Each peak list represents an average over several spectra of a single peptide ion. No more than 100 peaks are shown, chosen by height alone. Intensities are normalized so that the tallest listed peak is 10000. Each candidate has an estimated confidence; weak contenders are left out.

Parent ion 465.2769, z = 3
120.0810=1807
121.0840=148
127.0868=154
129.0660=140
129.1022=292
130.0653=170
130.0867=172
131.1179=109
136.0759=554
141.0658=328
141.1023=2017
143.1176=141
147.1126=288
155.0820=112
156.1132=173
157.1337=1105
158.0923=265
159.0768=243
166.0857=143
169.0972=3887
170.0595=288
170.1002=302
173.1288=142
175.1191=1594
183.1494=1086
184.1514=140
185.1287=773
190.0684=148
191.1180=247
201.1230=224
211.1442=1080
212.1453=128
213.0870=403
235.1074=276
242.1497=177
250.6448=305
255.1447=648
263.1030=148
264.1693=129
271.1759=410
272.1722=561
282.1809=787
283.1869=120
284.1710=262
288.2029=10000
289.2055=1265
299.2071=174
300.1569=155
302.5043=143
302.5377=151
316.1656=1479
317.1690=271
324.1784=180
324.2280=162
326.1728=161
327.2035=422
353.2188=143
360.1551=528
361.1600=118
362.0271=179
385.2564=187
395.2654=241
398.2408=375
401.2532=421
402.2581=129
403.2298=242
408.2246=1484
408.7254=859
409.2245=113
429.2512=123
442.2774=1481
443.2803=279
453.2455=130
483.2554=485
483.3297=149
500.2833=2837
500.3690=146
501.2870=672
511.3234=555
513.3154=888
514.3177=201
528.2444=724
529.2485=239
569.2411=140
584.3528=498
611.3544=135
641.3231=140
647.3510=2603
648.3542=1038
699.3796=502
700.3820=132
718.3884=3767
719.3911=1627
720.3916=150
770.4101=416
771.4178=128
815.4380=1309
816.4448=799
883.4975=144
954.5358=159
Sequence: ALAALALADAAGLPR (prob. 99%)
Chemical formula: C62H108N18O18 | Monoisotopic mass: 1392.8089 Da | Matched intensity: 17% | Backbone bonds with an ion: 12 of 14 | From protein: UDP-N-acetylmuramoylalanine--D-glutamate ligase (murD, P14900) | Protein positions: 273-287 | Order not fixed by the main ion series: A1-L2
Peak annotations: 175.1191 -> y1, 272.1722 -> y2, 385.2564 -> y3, 442.2774 -> y4, 513.3154 -> y5, 584.3528 -> y6, 699.3796 -> y7, 770.4101 -> y8, 883.4975 -> y9, 954.5358 -> y10, 185.1287 -> b2, 327.2035 -> b4, 511.3234 -> b6, 158.0923 -> y1-NH3, 255.1447 -> y2-NH3, 157.1337 -> a2, 299.2071 -> a4, 483.3297 -> a6, 443.2803 -> y4 iso1, 514.3177 -> y5 iso1, 700.3820 -> y7 iso1, 771.4178 -> y8 iso1

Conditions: The sample material stems from Escherichia coli. The data were collected using HCD fragmentation.